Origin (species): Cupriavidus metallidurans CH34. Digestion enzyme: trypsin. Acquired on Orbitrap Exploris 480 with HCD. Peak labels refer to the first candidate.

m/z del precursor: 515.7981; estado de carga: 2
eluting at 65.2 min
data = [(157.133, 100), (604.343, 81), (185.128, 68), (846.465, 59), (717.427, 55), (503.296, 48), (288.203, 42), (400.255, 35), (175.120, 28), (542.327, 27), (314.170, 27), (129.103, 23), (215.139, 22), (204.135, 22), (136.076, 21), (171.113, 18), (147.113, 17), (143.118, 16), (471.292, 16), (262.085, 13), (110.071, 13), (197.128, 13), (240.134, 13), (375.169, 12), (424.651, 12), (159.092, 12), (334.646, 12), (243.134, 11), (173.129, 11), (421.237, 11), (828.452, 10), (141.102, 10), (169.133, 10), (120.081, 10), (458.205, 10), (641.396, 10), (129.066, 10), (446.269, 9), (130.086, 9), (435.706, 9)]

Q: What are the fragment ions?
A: 129.066 is internal-GA | 157.133 is a(2) | 175.120 is y(1) | 185.128 is b(2) | 197.128 is internal-LT-H2O | 215.139 is internal-LT | 243.134 is internal-LE | 314.170 is b(3) | 446.269 is y(4) | 503.296 is y(5) | 604.343 is y(6) | 717.427 is y(7) | 828.452 is y(8)-H2O | 846.465 is y(8)

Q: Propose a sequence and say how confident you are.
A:
  ALELTGAISR (99%)

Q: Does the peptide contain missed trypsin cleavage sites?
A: Missed cleavages: none.

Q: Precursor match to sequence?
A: Calculated m/z: 515.7982; error: -0.2 ppm.

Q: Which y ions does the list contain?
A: y1, y4, y5, y6, y7 and y8.

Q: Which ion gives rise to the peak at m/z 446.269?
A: The ion y(4) gives the peak at m/z 446.269; it corresponds to the last 4 residues (AISR), charge 1+.